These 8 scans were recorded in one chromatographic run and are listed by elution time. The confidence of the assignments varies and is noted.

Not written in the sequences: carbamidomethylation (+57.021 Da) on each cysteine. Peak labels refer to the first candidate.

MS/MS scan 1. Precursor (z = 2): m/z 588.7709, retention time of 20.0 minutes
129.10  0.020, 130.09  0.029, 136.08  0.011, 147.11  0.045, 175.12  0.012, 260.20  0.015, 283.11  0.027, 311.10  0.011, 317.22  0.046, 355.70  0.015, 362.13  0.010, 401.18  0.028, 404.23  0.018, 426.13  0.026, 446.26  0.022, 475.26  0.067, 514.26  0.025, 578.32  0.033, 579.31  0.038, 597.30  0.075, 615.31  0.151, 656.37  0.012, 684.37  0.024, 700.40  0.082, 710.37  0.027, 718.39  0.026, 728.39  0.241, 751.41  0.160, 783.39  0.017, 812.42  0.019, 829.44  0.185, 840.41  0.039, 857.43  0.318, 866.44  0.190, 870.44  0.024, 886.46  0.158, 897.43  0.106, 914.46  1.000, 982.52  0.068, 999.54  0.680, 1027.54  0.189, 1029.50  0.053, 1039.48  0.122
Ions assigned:
175.12,y1
404.23,y4
475.26,y5
751.41,y7
866.44,y8
1029.50,y9
311.10,b2
426.13,b3
362.13,b3-CH4SO
283.11,a2
136.08,imm. Y
Proposed peptides: {"M[Oxidation]YDYLAATGR": "probable"}

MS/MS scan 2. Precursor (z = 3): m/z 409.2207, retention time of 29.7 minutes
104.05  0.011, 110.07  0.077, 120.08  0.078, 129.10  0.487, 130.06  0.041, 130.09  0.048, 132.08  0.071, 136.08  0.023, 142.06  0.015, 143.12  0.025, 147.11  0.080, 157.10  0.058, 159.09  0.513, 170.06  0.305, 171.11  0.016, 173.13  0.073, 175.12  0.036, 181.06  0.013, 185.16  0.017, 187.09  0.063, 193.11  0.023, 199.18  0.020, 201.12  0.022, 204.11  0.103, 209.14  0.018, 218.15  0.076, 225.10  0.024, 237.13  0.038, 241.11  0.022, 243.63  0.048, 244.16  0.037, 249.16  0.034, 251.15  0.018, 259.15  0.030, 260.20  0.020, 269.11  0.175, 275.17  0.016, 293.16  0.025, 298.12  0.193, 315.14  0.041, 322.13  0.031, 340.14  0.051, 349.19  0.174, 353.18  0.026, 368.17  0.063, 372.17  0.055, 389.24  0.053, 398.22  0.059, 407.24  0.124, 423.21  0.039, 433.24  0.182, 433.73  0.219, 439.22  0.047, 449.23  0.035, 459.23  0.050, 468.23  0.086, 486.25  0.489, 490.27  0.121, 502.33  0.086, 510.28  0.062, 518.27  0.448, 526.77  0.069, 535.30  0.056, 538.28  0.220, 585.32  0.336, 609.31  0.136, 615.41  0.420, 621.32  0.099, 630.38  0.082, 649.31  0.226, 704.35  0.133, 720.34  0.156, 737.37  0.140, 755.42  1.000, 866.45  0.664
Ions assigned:
147.11,y1
218.15,y2
349.19,y3
486.25,y4
243.63,y4++
585.32,y5
293.16,y5++
755.42,y7
157.10,b2
130.09,y1-NH3
201.12,y2-NH3
468.23,y4-H2O
866.45,y8-NH3
526.77,y9-NH3++
129.10,a2
143.12,internal GL-CO
171.11,internal GL
209.14,internal VH-CO
237.13,internal VH
241.11,internal HM-CO
269.11,internal HM
315.14,internal WQ
340.14,internal HMA
368.17,internal VHM
372.17,internal WQG
407.24,internal GLVH
104.05,imm. M
110.07,imm. H
159.09,imm. W
Proposed peptides: {"GVWQGLVHMAK": "confident"}

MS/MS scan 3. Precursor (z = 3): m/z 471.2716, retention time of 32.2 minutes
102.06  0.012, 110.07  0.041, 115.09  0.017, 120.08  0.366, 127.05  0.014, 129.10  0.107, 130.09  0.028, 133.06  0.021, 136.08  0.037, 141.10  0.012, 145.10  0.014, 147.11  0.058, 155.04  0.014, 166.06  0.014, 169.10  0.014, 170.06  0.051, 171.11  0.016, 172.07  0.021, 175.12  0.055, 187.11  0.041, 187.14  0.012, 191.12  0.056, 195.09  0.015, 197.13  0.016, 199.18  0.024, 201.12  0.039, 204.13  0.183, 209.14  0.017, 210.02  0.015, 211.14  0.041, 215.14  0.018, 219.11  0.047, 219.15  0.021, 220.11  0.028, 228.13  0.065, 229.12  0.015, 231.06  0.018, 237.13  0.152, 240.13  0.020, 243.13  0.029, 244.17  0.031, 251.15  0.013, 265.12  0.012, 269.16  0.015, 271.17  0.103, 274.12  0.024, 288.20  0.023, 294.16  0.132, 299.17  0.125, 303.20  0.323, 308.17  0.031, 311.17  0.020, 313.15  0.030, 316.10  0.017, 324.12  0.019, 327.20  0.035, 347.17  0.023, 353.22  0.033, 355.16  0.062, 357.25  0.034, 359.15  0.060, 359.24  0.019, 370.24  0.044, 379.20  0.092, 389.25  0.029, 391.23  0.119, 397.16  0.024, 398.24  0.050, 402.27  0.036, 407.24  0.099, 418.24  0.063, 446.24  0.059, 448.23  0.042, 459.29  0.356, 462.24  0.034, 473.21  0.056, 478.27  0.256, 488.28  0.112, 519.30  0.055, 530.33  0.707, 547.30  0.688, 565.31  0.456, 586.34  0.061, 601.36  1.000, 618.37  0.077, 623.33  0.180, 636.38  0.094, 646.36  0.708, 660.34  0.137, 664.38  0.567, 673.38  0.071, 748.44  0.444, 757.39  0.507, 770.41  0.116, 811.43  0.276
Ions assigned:
147.11,y1
204.13,y2
303.20,y3
402.27,y4
459.29,y5
530.33,y6
601.36,y7
748.44,y8
237.13,b2
294.16,b3
407.24,b4
478.27,b5
565.31,b6
664.38,b7
129.10,y1-H2O
130.09,y1-NH3
187.11,y2-NH3
547.30,b6-H2O
646.36,b7-H2O
209.14,a2
636.38,a7
171.11,internal GL
191.12,internal FA-CO
195.09,internal HG
219.11,internal FA
228.13,internal AGV
299.17,internal AAGV
308.17,internal HGL
327.20,internal AGVV
347.17,internal FAAG
110.07,imm. H
120.08,imm. F
Proposed peptides: {"VHGLASVFAAGVVGK": "confident"}

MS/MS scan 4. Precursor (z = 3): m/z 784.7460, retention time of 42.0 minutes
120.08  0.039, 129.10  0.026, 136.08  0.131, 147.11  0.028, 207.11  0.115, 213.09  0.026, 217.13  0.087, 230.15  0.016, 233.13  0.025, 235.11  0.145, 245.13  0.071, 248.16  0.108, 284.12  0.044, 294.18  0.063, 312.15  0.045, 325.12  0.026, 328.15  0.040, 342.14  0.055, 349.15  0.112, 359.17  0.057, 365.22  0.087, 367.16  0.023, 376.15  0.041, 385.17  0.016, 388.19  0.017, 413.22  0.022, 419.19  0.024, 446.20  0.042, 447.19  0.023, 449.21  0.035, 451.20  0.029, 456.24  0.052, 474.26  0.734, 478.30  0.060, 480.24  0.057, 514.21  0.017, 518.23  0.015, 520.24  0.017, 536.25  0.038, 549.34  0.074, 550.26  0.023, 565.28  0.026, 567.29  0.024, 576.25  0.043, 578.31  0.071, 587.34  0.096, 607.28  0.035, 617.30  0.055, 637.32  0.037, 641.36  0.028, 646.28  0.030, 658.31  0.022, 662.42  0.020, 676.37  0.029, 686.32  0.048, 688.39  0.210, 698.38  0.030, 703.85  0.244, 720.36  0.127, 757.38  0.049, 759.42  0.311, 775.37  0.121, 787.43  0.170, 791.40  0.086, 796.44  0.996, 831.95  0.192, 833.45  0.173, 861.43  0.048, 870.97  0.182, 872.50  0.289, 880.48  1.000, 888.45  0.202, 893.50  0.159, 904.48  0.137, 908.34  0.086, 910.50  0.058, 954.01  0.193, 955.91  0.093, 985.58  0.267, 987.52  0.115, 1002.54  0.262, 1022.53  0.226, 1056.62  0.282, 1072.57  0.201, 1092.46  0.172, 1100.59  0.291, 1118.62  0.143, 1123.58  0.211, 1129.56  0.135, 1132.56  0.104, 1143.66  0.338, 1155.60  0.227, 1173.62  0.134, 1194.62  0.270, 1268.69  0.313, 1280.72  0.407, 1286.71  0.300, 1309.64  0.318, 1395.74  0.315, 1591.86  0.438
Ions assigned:
147.11,y1
248.16,y2
474.26,y4
587.34,y5
688.39,y6
759.42,y7
872.50,y8
1056.62,y10
1143.66,y11
1280.72,y12
1395.74,y13
698.38,y13++
1591.86,y15
796.44,y15++
831.95,y16++
880.48,y17++
954.01,y18++
1002.54,y19++
235.11,b2
349.15,b3
446.20,b4
129.10,y1-H2O
230.15,y2-H2O
456.24,y4-H2O
787.43,y15-H2O++
576.25,b5-NH3
207.11,a2
217.13,internal PF-CO
245.13,internal PF
312.15,internal PVD
328.15,internal PET
359.17,internal NPF
413.22,internal PFPA
449.21,internal PVDH
480.24,internal PAPVD
536.25,internal PVDHS
607.28,internal PVDHSA
617.30,internal PAPVDH
120.08,imm. F
136.08,imm. Y
Proposed peptides: {"YANPFPAPVDHSALLATLPETK": "confident"}
Likely also present: YPDATECAIAIAFK, charge 2, m/z 785.38; its peaks: y2 294.18, y3 365.22, b3 376.15, b4 447.19, y4 478.30, y5 549.34, y9 1022.53, y10 1123.58, y11 1194.62, y12 1309.64

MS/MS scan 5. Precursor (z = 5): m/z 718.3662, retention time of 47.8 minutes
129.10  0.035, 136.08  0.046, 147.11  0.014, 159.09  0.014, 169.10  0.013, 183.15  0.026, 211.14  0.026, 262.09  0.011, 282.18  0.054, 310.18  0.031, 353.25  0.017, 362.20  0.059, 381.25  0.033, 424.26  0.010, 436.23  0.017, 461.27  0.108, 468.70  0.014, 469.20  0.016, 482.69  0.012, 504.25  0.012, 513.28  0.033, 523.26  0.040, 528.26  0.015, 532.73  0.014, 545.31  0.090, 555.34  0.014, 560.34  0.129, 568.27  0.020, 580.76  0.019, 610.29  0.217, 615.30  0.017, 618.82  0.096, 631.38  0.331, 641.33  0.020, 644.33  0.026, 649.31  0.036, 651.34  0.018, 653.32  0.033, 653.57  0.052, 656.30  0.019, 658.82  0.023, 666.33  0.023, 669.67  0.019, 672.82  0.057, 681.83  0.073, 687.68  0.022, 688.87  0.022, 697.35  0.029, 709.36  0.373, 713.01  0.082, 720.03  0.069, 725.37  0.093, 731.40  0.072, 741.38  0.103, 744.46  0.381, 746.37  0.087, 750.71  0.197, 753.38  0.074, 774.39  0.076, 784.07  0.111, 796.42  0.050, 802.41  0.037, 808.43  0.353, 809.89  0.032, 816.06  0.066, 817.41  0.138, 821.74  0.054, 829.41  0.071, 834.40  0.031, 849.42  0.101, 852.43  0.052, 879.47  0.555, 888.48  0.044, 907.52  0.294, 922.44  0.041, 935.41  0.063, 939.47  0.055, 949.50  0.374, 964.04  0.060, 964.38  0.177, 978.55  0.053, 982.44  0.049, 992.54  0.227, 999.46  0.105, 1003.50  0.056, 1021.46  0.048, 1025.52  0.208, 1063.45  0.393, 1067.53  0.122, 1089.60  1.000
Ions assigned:
147.11,y1
362.20,y4
461.27,y5
560.34,y6
631.38,y7
744.46,y8
907.52,y9
978.55,y10
888.48,b8
513.28,b9++
618.82,b11++
817.41,b14++
1003.50,b17++
713.01,b18+++
750.71,b19+++
821.74,b21+++
129.10,y1-H2O
211.14,b2-NH3
436.23,b8-NH3++
136.08,imm. Y
159.09,imm. W
Proposed peptides: {"KVEAM[Oxidation]SIIHPNPWNKDEMLVNM[Oxidation]AYLAVVGGTK": "likely", "KVEAM[Oxidation]SIIHPNPWNKDEM[Oxidation]LVNMAYLAVVGGTK": "unlikely"}
Same sequence; the site is what is uncertain.

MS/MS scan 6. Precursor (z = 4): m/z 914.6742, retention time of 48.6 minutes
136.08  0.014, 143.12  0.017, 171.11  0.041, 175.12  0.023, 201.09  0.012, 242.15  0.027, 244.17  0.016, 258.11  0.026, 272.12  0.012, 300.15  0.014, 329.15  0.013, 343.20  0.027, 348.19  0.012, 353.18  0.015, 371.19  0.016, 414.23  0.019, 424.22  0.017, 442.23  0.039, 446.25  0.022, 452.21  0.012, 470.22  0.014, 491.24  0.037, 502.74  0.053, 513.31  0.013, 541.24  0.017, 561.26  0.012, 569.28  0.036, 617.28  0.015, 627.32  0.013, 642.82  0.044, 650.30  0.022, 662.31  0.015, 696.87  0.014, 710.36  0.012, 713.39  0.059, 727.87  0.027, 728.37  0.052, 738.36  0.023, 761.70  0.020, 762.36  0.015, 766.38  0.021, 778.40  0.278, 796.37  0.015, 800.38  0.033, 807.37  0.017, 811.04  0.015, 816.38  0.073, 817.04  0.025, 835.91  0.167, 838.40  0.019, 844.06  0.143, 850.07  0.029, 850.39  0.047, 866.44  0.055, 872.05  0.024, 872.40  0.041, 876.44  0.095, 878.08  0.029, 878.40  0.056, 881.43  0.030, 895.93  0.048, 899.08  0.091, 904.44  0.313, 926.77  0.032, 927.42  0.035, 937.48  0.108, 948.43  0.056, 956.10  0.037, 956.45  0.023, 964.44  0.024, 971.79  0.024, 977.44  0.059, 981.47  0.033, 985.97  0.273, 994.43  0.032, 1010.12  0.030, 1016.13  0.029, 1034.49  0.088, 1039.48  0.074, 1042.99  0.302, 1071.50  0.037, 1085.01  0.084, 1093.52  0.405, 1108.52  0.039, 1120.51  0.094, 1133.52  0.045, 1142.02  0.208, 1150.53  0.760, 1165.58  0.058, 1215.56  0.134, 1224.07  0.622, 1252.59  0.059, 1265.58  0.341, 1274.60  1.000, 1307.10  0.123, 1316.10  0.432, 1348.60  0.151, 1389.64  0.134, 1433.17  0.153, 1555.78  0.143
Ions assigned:
175.12,y1
446.25,y3
981.47,y8
491.24,y8++
569.28,y10++
642.82,y11++
727.87,y13++
1555.78,y14
778.40,y14++
835.91,y15++
904.44,y16++
985.97,y17++
1042.99,y18++
1093.52,y19++
1150.53,y20++
1224.07,y21++
816.38,y21+++
1274.60,y22++
850.07,y22+++
899.08,y23+++
171.11,b2
242.15,b3
371.19,b4
964.44,y8-NH3
895.93,y16-NH3++
1085.01,y19-NH3++
1142.02,y20-NH3++
1215.56,y21-NH3++
1265.58,y22-H2O++
353.18,b4-H2O
143.12,a2
343.20,a4
201.09,internal AE
258.11,internal AEG
272.12,internal AAE
300.15,internal EGL
329.15,internal AAEG
136.08,imm. Y
Proposed peptides: {"VAAEGLADSFM[Oxidation]TFNTNYHDTGLFGVYGVTDRDR": "confident"}

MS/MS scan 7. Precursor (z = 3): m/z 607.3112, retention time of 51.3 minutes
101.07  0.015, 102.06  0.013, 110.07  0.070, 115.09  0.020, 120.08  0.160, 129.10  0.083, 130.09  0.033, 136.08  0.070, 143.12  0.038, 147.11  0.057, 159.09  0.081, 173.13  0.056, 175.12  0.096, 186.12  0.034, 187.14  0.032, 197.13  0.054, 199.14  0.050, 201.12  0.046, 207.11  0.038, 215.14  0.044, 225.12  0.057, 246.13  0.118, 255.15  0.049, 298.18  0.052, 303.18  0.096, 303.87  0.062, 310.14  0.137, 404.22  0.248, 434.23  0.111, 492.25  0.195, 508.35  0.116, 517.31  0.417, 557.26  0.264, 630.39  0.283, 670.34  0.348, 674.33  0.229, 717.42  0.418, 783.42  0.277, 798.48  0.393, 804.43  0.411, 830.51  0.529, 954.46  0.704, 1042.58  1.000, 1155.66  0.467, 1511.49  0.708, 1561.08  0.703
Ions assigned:
175.12,y1
303.18,y3
404.22,y4
517.31,y5
630.39,y6
717.42,y7
830.51,y8
1042.58,y10
207.11,a2
310.14,internal PPD
120.08,imm. F
Proposed peptides: {"FSNGGAFPPDLSLITGAR": "probable"}

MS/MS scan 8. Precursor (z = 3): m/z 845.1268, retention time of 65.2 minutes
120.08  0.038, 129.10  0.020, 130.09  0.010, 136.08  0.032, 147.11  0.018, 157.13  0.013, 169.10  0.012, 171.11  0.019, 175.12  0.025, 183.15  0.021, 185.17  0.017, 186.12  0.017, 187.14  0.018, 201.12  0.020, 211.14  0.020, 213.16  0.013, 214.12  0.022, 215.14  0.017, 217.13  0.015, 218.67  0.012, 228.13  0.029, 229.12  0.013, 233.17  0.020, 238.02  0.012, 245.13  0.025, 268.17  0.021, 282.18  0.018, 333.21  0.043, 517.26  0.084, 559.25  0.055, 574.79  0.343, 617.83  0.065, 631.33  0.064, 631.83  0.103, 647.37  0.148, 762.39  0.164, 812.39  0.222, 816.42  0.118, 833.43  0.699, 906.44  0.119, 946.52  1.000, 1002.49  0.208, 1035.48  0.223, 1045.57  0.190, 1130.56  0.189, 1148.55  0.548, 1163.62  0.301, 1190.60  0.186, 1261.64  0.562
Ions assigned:
147.11,y1
333.21,y3
647.37,y6
762.39,y7
833.43,y8
946.52,y9
1045.57,y10
211.14,b2
1148.55,b10
574.79,b10++
1261.64,b11
631.33,b11++
129.10,y1-H2O
130.09,y1-NH3
215.14,y4-NH3++
816.42,y8-NH3
1130.56,b10-H2O
183.15,a2
185.17,internal VL-CO
186.12,internal NV-CO
201.12,internal SL
213.16,internal VL
214.12,internal NV
217.13,internal PF-CO
228.13,internal LN
229.12,internal DI
245.13,internal PF
120.08,imm. F
Proposed peptides: {"IPFDKVFADDILNVLADNSLSVK": "probable"}

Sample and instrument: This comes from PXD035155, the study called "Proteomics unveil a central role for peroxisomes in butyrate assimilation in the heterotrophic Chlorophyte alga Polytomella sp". The analysed material came from Polytomella sp. SAG 198.80. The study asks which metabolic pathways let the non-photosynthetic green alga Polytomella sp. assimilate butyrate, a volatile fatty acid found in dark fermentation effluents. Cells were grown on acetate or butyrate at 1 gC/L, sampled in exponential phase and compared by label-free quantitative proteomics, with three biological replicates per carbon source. Sample details: strain: SAG 198.80; material: cells; medium: HBP medium with butyrate (1 gC/L); time: exponential growth phase. The enzyme used for digestion was trypsin. Source instrument: Q Exactive HF.